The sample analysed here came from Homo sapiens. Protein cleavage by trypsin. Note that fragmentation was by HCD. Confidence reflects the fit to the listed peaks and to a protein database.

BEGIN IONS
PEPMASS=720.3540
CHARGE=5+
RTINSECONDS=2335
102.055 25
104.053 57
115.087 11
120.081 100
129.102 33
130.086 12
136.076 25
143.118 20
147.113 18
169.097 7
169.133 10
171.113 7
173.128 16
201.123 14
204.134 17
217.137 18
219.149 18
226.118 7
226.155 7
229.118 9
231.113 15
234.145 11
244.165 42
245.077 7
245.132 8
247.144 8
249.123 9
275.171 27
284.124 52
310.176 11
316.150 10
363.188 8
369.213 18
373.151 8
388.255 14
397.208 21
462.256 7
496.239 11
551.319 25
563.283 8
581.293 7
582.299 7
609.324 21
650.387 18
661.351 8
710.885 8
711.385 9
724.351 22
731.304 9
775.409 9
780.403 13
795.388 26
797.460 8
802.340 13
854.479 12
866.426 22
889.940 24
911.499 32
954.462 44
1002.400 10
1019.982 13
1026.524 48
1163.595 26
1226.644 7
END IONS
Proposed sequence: (carb)-PLLEKSHC(cam)IAEVENDEMPADLPSLAADFVESK
Reliability: 0.90
Other contenders: none
Modified residues: carbamylation on the N-terminus and carbamidomethylation on C8 | Molecular formula: C155H245N39O55S2 | Monoisotopic mass: 3596.7015 Da | Intensity explained: 46% | Bonds covered: 10 of 31 | Protein match: Albumin (ALB, P02768)
Ion assignments:
147.113 y1
234.145 y2
363.188 y3
462.256 y4
609.324 y5
724.351 y6
795.388 y7
866.426 y8
1163.595 y11
582.299 y11(2+)
780.403 y15(2+)
129.102 y1-18
130.086 y1-17
496.239 b8-17(2+)
226.155 a2
284.124 int. PAD
316.150 int. VES
369.213 int. PSLA
397.208 int. PADL
581.293 int. PADLPS
102.055 Imm-E
104.053 Imm-M
120.081 Imm-F